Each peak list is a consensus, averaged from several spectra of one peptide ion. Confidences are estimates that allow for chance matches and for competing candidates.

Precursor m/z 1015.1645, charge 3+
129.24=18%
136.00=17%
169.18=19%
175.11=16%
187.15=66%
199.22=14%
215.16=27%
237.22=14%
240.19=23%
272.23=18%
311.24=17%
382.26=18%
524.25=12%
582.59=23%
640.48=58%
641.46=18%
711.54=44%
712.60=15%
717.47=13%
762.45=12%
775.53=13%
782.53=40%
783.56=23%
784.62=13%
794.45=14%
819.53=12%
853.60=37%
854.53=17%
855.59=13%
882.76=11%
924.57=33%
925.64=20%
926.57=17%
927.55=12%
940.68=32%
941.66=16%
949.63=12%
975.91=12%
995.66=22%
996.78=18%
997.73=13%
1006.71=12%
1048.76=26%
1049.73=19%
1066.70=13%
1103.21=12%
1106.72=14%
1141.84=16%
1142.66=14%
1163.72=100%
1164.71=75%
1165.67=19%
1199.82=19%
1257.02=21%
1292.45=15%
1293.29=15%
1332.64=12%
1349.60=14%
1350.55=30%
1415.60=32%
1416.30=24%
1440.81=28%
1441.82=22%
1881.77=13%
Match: TIMDADDADTDTRFGGVVPAAAAAAPTAVPR (99%)
Calculated mass: 3042.4717 Da | Explained intensity: 58% | Order not fixed by the main ion series: T1-I2, A8-D9, T10-D11, T12-V18, P26-V29
Assignments:
* 175.11 = y1
* 272.23 = y2
* 640.48 = y6
* 711.54 = y7
* 782.53 = y8
* 853.60 = y9
* 924.57 = y10
* 995.66 = y11
* 1066.70 = y12
* 1163.72 = y13
* 582.59 = y13++
* 940.68 = y20++
* 1048.76 = y22++
* 1141.84 = y24++
* 1257.02 = y26++
* 1292.45 = y27++
* 1349.60 = y28++
* 1415.60 = y29++
* 215.16 = b2
* 762.45 = b7
* 187.15 = a2
* 641.46 = y6 iso1
* 712.60 = y7 iso1
* 783.56 = y8 iso1
* 854.53 = y9 iso1
* 925.64 = y10 iso1
* 1164.71 = y13 iso1

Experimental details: The sample was sourced from Zea mays. The fragmentation method was HCD. Expect fragment mass errors of up to 0.5 m/z.